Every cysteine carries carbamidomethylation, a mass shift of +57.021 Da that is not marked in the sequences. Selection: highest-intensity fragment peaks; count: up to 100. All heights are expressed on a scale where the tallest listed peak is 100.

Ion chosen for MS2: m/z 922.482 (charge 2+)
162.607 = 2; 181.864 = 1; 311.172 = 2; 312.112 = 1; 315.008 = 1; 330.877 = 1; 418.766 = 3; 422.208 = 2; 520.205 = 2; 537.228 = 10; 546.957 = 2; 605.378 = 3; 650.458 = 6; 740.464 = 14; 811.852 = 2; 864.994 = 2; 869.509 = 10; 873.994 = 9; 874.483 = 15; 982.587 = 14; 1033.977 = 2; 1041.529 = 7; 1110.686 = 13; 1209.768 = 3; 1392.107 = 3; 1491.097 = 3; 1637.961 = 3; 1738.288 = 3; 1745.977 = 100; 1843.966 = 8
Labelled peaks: y6 740.46, y7 869.51, y8 982.59, y9 1110.69, y10 1209.77, y10(2+) 605.38, b4-H3PO4 422.21, b5-H3PO4 537.23
Leading candidate: [-17.0265]-QIS[+79.9663]QDVKLEPEILLR (0.90)
PTMs: cyclisation to pyroglutamate on the N-terminus and phosphorylation on S3
Monoisotopic mass: 1842.9492 Da
Intensity explained: 28%
Backbone bonds with an ion: 5 of 14
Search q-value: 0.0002
Observed mass: 1842.949 Da
Order not fixed by the main ion series: Q1-D5, P10-R15

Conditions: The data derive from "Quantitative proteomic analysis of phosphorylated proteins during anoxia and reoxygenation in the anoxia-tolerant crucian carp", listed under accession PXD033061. The sample was taken from Carassius carassius. Sample details: material: brain; extract: phosphopeptides (TiO2 enrichment). Digestion enzyme: trypsin. Acquired on Q Exactive.